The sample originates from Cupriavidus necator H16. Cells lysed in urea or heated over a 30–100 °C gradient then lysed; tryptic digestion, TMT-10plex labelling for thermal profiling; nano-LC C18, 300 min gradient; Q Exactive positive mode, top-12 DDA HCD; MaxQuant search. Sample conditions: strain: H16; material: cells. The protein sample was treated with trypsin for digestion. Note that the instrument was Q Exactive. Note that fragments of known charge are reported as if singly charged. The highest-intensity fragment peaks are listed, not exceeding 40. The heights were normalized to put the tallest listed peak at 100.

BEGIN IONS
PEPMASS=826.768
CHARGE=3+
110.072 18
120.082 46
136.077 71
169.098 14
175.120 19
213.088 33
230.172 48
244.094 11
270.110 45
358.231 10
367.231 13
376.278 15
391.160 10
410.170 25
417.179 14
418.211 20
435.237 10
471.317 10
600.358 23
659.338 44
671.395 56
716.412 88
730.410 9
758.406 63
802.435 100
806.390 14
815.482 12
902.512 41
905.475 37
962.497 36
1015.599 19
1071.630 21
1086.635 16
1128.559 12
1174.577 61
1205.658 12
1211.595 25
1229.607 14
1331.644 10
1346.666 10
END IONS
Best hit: (+229.16)-QLEAMPDGGTYAISVPLAPYR
Certainty: 99%
Formula: C109[13C]4H177N26[15N]O33S
Monoisotopic mass: 2477.2827 Da
Matched intensity: 60%
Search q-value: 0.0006
Protein: Flavocytochrome C (hcaD, Q0K5T8)
Location: 168-188
Organism: Cupriavidus necator
Measured neutral mass: 2477.282 Da
Fragment ions: [(175.12, "y1+"), (435.24, "y3+"), (716.41, "y6+"), (815.48, "y7+"), (902.51, "y8+"), (1015.60, "y9+"), (1086.64, "y10+"), (358.23, "b1+"), (471.32, "b2+"), (600.36, "b3+"), (671.40, "b4+"), (802.44, "b5+"), (1128.56, "b9+"), (1229.61, "b10+"), (418.21, "y3-NH3+"), (1211.60, "b10-H2O+"), (169.10, "int(AP)"), (213.09, "int(PD)"), (270.11, "int(PDG)"), (136.08, "immonium Y"), (230.17, "whole tag")]